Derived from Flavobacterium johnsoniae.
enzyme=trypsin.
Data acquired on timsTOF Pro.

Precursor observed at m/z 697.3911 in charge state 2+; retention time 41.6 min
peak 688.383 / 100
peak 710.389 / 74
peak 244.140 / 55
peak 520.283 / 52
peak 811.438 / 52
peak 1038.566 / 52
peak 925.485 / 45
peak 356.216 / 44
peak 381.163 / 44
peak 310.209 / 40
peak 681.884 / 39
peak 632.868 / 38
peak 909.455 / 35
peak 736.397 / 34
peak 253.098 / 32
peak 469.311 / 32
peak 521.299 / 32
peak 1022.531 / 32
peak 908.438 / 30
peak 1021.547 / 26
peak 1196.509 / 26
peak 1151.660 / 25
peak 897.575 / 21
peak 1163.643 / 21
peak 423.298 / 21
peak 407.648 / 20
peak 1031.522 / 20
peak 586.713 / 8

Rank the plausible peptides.
ELILNTAQNHLK
Certainty: 0.99

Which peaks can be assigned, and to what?
ion	m/z
b3	356.216
y11^2	632.868
prec-H2O^2	688.383
y6	710.389
y7	811.438
y8	925.485
y9-NH3	1021.547
y9	1038.566
y10	1151.660

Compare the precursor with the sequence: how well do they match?
Compared with the calculated m/z (697.3935), the error amounts to -3.5 ppm.

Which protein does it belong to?
Peptidoglycan-binding domain 1 protein (Fjoh_3167, A5FF42), residues 105 to 116.

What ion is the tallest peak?
m/z 688.383 is due to prec-H2O^2, that is, the whole peptide after loss of water.

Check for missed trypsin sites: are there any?
Count: 0.